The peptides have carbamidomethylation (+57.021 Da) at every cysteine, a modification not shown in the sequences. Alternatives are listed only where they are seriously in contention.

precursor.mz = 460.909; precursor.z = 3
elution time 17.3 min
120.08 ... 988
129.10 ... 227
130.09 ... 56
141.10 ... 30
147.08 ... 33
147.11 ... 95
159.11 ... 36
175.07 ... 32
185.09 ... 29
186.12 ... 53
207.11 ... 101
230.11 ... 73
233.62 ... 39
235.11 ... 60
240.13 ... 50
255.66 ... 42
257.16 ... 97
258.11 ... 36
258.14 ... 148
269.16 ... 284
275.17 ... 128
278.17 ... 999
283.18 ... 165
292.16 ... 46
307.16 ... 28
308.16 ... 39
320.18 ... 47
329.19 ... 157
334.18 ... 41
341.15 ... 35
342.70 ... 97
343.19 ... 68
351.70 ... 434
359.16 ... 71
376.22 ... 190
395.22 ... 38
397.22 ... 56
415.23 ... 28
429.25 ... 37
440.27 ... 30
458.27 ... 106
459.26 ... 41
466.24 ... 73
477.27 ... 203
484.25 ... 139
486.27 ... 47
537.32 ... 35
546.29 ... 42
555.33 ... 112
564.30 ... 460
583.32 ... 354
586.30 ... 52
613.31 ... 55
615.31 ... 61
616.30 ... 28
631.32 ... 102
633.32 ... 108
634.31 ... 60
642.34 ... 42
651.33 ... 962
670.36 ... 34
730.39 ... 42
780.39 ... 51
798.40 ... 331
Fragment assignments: 147.11 y1, 275.17 y2, 376.22 y3, 477.27 y4, 564.30 y5, 651.33 y6, 798.40 y7, 283.18 b3, 397.22 b5, 484.25 b6, 583.32 b7, 292.16 b7²⁺, 730.39 b8, 129.10 y1-H2O, 130.09 y1-NH3, 257.16 y2-H2O, 258.14 y2-NH3, 546.29 y5-H2O, 633.32 y6-H2O, 780.39 y7-H2O, 466.24 b6-H2O, 233.62 b6-H2O²⁺, 555.33 a7, 147.08 SS-CO internal, 175.07 SS internal, 186.12 GK internal, 207.11 FS-CO internal, 230.11 TQ internal, 235.11 FS internal, 120.08 imm(F)
Best candidate: PGKGGSVFSSTTQK
P(correct): 0.99
Cleavages seen: 10 of 13
Measured neutral mass: 1379.705 Da

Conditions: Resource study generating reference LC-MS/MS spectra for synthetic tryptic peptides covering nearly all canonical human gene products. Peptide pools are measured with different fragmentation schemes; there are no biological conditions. Sample details: run type: standard. The peptide ions were fragmented by HCD. Sample: chemically synthesised peptides.